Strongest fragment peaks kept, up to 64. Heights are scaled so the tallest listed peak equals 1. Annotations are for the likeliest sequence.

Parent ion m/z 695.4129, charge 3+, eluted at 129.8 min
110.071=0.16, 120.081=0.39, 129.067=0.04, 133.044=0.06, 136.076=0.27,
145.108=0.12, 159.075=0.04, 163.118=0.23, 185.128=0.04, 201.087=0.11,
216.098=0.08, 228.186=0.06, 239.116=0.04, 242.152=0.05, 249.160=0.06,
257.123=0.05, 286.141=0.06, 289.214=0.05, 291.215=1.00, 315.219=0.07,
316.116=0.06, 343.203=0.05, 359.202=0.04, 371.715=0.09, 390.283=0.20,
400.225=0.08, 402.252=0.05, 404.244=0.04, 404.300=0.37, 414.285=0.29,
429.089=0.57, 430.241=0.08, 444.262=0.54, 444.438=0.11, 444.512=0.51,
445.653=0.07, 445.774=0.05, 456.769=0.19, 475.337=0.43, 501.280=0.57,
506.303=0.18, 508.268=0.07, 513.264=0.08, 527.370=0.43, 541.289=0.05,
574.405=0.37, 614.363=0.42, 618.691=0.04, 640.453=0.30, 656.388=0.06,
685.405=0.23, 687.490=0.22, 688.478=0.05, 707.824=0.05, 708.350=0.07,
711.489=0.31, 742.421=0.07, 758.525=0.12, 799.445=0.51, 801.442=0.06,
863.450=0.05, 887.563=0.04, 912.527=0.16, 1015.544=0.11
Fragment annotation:
  291.22 y(1)
  404.30 y(2)
  475.34 y(3)
  574.41 y(4)
  687.49 y(5)
  758.53 y(6)
  887.56 y(7)
  359.20 b(2)
  430.24 b(3)
  501.28 b(4)
  614.36 b(5)
  685.41 b(6)
  742.42 b(7)
  799.45 b(8)
  912.53 b(9)
  402.25 a(3)
  129.07 internal AG
  185.13 internal AI
  201.09 internal AE
  242.15 internal VAA
  286.14 internal VDA
  316.12 internal DAE
  145.11 cleaved tag
Putative peptide: (itraq4)-DVAAIAGGLVDAEALVALK(itraq4) (99%)
Mods: an iTRAQ 4-plex tag on the N-terminus and an iTRAQ 4-plex tag on K19
Chemical formula: C88[13C]6H162N22[15N]2O28
Calculated mass: 2083.2132 Da
Intensity explained: 45%
Bonds covered: 15 of 18
Source protein: NADH-ubiquinone oxidoreductase 75 kDa subunit, mitochondrial (NDUFS1, P28331)
Precursor neutral mass: 2083.217 Da
Residues whose order the peaks leave open: D1-V2, V10-A12

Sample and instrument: Organism(s): Homo sapiens. Quantitative proteomics comparing a metastatic clone of the colorectal cancer cell line HCT116 with its non-metastatic parent clone. Samples were iTRAQ 4-plex labelled (metastatic: 116/117. The digesting enzyme was trypsin. Spectrometer: LTQ Orbitrap Velos.